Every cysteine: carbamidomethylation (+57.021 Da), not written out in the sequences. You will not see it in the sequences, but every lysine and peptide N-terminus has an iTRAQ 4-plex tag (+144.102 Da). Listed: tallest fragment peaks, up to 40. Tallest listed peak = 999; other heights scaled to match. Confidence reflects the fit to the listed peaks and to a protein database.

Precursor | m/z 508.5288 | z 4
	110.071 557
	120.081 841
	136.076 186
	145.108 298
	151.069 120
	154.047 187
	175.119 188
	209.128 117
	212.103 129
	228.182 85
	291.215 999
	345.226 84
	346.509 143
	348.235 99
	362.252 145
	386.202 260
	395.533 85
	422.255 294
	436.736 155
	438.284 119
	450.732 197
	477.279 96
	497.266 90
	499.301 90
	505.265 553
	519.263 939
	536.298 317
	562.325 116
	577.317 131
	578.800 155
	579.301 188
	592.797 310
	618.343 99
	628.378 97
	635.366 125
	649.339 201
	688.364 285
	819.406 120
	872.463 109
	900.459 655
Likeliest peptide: FREWHHFLVVNMK - 99%
Modified residues: only the fixed ones; Calculated monoisotopic mass: 2030.0916 Da; Precursor mass error: -2.7 ppm; Explained intensity: 63%; Backbone bonds with an ion: 9 of 12; Source protein: Phosphatidylethanolamine-binding protein 1 (Pebp1, P70296); Species: Mus musculus; Stretches of unproven order: F1-E3, W4-H5
Assigned peaks:
m/z 110.07: imm. H
m/z 120.08: imm. F
m/z 145.11: cleaved tag
m/z 291.22: y1
m/z 346.51: b6³⁺
m/z 395.53: b7³⁺
m/z 422.26: y2
m/z 450.73: b5²⁺
m/z 519.26: b6²⁺
m/z 536.30: y3
m/z 577.32: b3
m/z 592.80: b7²⁺
m/z 618.34: y4-NH3
m/z 635.37: y4
m/z 649.34: b8²⁺
m/z 872.46: a5
m/z 900.46: b5

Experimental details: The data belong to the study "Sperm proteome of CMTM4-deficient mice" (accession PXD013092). The sample was obtained from Mus musculus. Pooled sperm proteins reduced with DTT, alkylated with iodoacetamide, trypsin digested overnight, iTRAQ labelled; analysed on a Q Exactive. Conditions of this sample: material: sperm; itraq mix: Cmtm4 knockout and wild type. Digestion: trypsin. Mass spectrometer used: Q Exactive.